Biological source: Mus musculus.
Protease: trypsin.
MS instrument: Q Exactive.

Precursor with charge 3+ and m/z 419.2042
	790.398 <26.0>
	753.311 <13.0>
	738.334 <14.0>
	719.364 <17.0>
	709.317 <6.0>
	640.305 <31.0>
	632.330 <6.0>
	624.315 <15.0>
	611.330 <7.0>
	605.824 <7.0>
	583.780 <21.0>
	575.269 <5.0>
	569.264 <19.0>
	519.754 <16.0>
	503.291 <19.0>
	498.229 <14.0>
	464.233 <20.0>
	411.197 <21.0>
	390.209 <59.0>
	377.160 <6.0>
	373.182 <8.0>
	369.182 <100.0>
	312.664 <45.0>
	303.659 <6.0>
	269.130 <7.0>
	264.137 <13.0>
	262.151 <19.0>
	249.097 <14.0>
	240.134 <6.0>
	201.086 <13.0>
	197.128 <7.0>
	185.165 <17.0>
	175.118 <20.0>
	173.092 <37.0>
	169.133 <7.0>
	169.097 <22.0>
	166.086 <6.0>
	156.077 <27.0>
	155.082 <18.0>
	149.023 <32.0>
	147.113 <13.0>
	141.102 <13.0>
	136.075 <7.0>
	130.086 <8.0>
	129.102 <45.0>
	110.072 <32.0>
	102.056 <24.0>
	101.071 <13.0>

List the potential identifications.
AEQHASELQSR
Probability correct: 0.99

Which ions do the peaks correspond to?
immonium Q (101.071) | immonium E (102.056) | immonium H (110.072) | a2 (173.092) | y1 (175.118) | b2 (201.086) | y2 (262.151) | y3-NH3 (373.182) | b7++ (377.160) | y3 (390.209) | y8++ (464.233) | y4 (503.291) | y9-NH3++ (519.754) | y10-H2O++ (583.780) | y5 (632.330) | y6 (719.364) | b7 (753.311) | y7 (790.398)

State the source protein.
Laminin subunit alpha-1 (Lama1, P19137), residues 1878 to 1888.

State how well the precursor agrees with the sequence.
Using the theoretical m/z of 419.2057, one obtains an error of -3.6 ppm.